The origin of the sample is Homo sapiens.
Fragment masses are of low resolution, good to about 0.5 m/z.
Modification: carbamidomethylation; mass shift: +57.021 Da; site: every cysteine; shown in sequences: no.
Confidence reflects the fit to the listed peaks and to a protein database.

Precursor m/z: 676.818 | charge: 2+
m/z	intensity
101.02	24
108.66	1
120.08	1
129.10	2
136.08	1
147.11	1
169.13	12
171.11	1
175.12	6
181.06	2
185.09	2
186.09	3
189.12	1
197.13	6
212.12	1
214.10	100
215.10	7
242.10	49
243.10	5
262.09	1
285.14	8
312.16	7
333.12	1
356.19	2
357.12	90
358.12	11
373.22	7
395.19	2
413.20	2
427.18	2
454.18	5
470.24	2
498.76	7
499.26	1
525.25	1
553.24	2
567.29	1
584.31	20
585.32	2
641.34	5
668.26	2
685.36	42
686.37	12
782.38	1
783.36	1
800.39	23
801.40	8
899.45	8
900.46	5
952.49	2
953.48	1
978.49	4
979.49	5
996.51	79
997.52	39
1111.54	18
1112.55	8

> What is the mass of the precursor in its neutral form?
Using (m/z − 1.00728) × 2, the mass is 1351.621 Da.

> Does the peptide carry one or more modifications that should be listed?
Yes, phosphorylation on T6.

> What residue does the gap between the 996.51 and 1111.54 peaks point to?
The spacing of 115.03 matches aspartate (D), whose residue mass is 115.03.

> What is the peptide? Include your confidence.
KIDPVT[Phospho]MDPEK
Confidence: very high

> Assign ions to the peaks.
101.02 a1
214.10 a2
242.10 b2
356.19 y3-NH3
357.12 b3
358.12 b3 M+1
373.22 y3
498.76 y8++
800.39 y6
899.45 y7
900.46 y7 M+1
978.49 y8-H2O
996.51 y8
997.52 y8 M+1
1111.54 y9
1112.55 y9 M+1

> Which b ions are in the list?
b2 and b3.

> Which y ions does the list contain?
y3, y6, y7, y8 and y9.

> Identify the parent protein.
Dynein axonemal heavy chain 8 (DNAH8, Q96JB1), residues 3197 to 3207.

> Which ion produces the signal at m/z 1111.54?
m/z: 1111.54 | Ion: y9 | Description: the last 9 residues (DPVTMDPEK), charge 1+